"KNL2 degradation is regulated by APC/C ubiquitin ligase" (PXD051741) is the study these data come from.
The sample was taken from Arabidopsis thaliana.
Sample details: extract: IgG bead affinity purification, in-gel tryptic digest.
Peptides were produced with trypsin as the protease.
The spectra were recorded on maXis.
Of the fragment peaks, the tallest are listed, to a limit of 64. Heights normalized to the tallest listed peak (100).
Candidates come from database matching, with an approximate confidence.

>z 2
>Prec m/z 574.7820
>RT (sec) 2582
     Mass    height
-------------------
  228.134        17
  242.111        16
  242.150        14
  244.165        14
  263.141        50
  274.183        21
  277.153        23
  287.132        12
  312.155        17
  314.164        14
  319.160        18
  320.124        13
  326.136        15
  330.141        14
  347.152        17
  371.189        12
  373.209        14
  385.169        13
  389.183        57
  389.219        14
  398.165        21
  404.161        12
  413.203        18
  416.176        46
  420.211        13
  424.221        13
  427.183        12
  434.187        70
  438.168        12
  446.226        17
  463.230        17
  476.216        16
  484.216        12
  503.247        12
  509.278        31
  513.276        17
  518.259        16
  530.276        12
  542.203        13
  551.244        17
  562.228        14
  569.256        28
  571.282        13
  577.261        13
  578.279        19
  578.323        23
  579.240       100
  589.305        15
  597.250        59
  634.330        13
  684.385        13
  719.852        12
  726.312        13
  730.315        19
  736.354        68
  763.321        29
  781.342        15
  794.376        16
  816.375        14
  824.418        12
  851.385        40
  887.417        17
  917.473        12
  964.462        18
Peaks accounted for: y2 +VR 274.18 | y3 +D 389.22 | y4 +E 518.26 | y5 +A 589.31 | y6 +F 736.35 | y7 +D 851.39 | y8 +L 964.46 | b4 413.20 | y5-H2O 571.28
Likeliest peptide: SPLDFAEDVR (confidence 99%)
Chemical formula: C50H77N13O18
Explained intensity: 16%
Bond coverage: 7 of 9
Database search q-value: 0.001
Order not fixed by the main ion series: S1-P2, V9-R10